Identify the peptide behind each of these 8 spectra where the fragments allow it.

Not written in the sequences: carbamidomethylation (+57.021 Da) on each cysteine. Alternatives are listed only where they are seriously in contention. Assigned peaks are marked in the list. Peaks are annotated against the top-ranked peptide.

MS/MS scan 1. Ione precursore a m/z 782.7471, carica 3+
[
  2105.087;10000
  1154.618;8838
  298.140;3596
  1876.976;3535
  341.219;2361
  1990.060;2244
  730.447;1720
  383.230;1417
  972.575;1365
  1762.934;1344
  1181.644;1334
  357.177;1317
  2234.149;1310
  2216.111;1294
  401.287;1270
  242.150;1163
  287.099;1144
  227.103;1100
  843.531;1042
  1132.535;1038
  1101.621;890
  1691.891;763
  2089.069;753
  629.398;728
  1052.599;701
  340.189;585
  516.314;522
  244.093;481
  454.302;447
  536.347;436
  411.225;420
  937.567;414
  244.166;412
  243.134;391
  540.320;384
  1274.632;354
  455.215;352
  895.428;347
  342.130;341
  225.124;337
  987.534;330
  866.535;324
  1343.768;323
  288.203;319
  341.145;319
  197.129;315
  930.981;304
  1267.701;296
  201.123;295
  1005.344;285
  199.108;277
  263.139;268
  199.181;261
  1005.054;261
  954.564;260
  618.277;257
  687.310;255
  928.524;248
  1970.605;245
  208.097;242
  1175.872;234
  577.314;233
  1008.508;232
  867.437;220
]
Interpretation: unassigned
Measured neutral mass: 2345.219 Da

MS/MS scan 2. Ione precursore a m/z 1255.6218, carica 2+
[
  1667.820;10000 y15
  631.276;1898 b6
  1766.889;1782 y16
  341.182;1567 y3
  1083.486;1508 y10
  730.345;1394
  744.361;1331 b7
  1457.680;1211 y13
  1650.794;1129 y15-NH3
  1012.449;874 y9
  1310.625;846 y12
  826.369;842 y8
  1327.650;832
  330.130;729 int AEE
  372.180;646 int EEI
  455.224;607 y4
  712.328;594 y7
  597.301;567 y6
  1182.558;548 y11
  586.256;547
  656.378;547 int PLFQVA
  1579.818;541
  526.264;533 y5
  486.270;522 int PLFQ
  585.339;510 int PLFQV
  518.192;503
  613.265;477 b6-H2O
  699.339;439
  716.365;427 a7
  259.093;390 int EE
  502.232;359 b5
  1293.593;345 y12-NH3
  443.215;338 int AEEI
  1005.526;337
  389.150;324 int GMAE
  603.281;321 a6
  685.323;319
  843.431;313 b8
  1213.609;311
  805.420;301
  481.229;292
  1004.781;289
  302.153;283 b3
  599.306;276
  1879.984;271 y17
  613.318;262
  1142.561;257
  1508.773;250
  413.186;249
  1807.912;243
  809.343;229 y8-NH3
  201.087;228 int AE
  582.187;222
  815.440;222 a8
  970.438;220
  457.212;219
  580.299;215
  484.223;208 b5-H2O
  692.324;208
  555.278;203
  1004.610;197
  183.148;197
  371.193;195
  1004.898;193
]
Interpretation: IGMAEEIVPLFQVAWNDAANPD(-h2o)K [fairly high]
Measured neutral mass: 2509.229 Da

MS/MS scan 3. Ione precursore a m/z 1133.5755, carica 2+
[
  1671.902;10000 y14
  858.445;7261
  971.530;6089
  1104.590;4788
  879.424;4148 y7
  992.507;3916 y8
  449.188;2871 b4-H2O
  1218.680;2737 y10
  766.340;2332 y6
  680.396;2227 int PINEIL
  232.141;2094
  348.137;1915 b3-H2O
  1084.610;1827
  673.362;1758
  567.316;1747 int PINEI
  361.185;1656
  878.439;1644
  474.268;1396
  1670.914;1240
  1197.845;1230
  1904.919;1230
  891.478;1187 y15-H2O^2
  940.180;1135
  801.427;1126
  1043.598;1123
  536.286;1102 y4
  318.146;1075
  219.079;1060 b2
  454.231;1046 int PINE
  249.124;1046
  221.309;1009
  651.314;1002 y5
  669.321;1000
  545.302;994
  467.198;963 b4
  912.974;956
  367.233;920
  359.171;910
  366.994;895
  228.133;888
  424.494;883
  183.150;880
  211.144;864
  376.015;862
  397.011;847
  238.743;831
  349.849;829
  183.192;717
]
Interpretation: MSFTQPINEILILN(deam)DNFQK [high]
Measured neutral mass: 2265.136 Da

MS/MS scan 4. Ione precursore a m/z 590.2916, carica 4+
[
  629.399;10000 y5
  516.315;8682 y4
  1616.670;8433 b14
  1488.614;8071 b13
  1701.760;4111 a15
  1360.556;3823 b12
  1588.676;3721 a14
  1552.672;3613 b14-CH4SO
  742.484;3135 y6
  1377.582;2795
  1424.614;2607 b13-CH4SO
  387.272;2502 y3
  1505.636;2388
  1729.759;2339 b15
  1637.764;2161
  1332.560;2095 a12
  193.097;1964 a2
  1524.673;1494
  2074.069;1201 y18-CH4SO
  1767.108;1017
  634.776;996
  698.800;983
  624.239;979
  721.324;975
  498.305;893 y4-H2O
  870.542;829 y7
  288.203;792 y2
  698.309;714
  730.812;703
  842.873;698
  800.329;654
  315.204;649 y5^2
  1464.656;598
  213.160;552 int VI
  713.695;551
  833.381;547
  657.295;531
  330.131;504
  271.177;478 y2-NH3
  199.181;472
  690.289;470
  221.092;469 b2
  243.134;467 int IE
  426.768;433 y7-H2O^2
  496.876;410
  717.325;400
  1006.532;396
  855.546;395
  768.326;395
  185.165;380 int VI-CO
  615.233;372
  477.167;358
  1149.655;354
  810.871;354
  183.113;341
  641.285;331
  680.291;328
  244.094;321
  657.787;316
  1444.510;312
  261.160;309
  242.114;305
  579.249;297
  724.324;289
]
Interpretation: GYDNQVIM(ox)NASLQQLIEVLR and a calcium ion in place of two protons (+37.947 Da), position not fixed by the fragments [low]
Measured neutral mass: 2357.137 Da

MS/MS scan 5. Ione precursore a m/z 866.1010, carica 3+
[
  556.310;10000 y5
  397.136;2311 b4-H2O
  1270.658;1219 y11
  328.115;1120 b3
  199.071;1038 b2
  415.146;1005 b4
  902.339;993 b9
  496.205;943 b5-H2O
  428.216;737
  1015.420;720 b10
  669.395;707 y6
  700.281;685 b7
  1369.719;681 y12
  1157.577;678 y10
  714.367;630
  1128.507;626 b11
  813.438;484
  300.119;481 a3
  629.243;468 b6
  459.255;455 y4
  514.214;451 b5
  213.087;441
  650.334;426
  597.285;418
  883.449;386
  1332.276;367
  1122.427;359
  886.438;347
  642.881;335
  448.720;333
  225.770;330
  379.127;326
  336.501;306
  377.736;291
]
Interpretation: (+26)-DGESVDASDLLVVLEEETLPPSQK [fairly high]
Measured neutral mass: 2595.281 Da

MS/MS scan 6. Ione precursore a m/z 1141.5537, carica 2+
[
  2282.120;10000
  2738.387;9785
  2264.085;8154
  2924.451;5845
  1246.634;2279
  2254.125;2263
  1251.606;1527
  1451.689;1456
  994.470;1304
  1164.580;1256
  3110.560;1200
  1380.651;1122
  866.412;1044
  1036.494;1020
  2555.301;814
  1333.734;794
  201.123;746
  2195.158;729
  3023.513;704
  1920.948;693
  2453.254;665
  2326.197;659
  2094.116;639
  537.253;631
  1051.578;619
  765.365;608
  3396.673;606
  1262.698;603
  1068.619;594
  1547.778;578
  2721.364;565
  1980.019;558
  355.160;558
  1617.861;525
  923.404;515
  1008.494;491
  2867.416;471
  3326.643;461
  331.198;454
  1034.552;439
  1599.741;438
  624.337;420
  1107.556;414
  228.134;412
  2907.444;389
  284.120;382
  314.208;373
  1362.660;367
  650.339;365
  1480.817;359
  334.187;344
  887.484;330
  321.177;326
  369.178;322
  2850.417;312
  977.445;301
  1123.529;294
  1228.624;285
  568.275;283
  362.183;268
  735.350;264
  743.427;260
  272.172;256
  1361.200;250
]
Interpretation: no confident match
Measured neutral mass: 2281.093 Da

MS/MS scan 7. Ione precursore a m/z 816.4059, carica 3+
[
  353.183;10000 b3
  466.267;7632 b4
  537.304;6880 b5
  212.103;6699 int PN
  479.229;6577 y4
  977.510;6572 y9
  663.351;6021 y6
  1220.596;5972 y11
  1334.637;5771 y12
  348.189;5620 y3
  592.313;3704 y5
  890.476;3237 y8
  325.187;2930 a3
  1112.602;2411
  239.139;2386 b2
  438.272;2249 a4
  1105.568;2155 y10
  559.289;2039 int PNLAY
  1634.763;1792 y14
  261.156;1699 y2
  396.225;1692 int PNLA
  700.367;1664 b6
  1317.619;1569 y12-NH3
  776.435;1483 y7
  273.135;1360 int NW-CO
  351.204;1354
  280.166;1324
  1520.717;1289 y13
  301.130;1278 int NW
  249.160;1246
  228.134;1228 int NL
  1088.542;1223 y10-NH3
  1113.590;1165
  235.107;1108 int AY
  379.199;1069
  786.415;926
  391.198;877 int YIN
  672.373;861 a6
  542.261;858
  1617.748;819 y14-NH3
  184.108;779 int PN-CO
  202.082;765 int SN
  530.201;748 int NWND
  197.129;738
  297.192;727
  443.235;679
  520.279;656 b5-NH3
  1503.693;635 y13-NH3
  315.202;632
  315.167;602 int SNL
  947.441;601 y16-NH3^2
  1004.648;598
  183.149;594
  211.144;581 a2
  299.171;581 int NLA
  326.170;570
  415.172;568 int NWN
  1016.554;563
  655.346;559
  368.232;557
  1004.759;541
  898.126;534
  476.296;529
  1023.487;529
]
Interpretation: (fo)-IPNLAYINWNDQSNLALMSNK [medium]
Measured neutral mass: 2446.196 Da

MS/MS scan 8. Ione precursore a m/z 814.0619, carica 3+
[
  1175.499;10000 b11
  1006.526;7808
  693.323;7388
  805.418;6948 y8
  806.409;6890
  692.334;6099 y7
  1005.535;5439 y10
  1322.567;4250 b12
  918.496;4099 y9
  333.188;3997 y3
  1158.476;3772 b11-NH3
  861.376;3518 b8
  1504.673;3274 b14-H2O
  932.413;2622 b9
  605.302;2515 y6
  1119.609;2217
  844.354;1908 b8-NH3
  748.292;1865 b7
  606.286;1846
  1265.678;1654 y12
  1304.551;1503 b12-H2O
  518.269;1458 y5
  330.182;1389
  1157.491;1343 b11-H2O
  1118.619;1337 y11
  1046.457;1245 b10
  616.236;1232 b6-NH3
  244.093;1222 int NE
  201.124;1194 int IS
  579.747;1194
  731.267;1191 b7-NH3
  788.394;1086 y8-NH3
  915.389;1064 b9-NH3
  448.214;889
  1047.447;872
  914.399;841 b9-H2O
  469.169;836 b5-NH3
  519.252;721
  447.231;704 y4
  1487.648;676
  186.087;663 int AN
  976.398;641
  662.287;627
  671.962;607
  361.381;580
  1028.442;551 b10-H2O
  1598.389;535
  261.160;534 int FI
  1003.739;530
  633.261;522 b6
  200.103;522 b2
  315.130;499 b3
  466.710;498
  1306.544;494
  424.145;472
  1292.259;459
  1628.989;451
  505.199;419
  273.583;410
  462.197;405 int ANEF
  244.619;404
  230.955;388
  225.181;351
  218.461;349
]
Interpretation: QAN(deam)GNFDIANEFISILSSANGTR [fairly high]
Measured neutral mass: 2439.164 Da

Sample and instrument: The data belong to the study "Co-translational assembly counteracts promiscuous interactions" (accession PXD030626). The origin of the sample is Saccharomyces cerevisiae. The proteins had been digested by trypsin. Instrument of acquisition: Orbitrap Fusion Lumos. The peak lists were processed by MaxQuant, which moves fragments of known charge to their 1+ m/z.